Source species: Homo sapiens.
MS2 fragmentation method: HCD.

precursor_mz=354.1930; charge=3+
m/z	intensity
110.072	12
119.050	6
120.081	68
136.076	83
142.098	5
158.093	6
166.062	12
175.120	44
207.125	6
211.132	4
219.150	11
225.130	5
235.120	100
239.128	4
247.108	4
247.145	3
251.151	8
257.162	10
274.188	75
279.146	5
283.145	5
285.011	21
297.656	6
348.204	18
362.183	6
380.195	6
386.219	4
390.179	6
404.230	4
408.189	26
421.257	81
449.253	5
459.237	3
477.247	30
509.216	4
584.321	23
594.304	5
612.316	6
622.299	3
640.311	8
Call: PHLEYFVR
Posterior probability: 99%
Monoisotopic mass: 1059.5502 Da; Protein: Tyrosine 3-monooxygenase (TH, P07101); Taxon: Homo sapiens; Residues the ladder does not order: P1-H2
Peak annotations: {"110.072": "imm. H", "120.081": "imm. F", "136.076": "imm. Y", "158.093": "y1-17", "175.120": "y1", "207.125": "a2", "211.132": "y3^2", "219.150": "int. FV-28", "235.120": "b2", "239.128": "b4^2", "247.145": "int. FV", "251.151": "int. HL", "257.162": "y2-17", "274.188": "y2", "348.204": "b3", "362.183": "int. HLE-18", "380.195": "int. HLE", "404.230": "y3-17", "421.257": "y3", "449.253": "a4", "459.237": "b4-18", "477.247": "b4", "584.321": "y4", "612.316": "a5", "622.299": "b5-18", "640.311": "b5"}